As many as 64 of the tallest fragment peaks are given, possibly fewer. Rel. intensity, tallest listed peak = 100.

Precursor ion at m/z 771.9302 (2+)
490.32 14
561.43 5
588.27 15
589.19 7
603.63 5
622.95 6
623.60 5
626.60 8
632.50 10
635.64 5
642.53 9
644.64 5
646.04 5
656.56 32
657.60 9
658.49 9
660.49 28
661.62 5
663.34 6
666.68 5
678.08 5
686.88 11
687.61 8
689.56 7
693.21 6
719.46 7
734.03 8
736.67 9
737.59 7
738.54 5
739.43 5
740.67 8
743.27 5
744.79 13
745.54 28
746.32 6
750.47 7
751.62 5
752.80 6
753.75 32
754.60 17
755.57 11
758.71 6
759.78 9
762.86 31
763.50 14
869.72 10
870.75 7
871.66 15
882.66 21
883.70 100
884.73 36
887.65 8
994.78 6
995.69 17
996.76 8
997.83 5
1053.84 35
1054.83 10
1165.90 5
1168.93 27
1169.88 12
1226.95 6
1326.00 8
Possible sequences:
  AVGFDGIINPEIVAK | 0.99
Mods: none
Molecular formula: C71H115N17O21
Calculated monoisotopic mass: 1541.8453 Da
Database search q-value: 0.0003
From protein: Glycoside hydrolase family 19 catalytic domain-containing protein (SELMODRAFT_229504, D8T334)
Protein positions: 182-196
Order taken from the database: V2-G3, G6-I7, I8-N9, P10-V13, A14-K15
Peak annotations: 490.32 b5; 632.50 a7; 642.53 b7-H2O; 656.56 y6; 657.60 y6 isotope; 658.49 y12++; 660.49 b7; 661.62 b7 isotope; 736.67 y14++; 745.54 a8; 762.86 precursor-H2O++; 883.70 y8; 884.73 y8 isotope; 887.65 b9; 1053.84 y10; 1054.83 y10 isotope; 1168.93 y11; 1169.88 y11 isotope; 1326.00 b13

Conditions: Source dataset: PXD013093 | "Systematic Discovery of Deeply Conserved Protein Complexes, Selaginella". Species: Selaginella moellendorffii. Recorded for this sample: run type: fraction series; material: green tissue; extract: native protein extract, size exclusion chromatography; fraction: SEC fraction 30. Enzyme: trypsin. The mass spectrometer used for acquisition was Orbitrap Fusion Lumos. Fragment masses are of low resolution, good to about 0.5 m/z.